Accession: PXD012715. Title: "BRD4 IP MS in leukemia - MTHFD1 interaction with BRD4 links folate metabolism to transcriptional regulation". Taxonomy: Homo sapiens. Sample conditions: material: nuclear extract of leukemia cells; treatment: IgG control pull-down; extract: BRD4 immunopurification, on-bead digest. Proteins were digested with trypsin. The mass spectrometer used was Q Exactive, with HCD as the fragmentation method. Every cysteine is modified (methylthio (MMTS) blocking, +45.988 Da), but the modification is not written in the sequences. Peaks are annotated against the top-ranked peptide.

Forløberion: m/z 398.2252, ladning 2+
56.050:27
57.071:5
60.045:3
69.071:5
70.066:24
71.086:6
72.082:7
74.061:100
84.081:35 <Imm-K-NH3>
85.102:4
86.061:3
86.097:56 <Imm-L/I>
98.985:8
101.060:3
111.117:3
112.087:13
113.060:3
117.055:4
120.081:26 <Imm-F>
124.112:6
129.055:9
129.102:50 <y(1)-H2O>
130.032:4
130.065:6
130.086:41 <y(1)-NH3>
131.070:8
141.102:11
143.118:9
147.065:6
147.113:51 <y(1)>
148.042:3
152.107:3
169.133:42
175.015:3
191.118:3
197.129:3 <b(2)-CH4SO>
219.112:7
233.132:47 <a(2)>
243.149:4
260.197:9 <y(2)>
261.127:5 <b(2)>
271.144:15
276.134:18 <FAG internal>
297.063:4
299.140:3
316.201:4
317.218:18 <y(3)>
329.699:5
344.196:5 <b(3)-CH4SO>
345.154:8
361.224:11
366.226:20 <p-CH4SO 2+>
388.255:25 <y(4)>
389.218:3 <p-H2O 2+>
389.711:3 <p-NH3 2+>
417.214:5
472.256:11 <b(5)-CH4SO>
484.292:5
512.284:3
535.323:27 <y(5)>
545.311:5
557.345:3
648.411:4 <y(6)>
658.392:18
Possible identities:
- M[+15.9949]IFAGIK, almost certain
Modifications: oxidation on M1; Molecular formula: C37H62N8O9S; Monoisotopic mass: 794.4360 Da; Mass error: -0.3 ppm; Intensity explained: 52%; Precursor neutral mass: 794.436 Da; Order taken from the database: none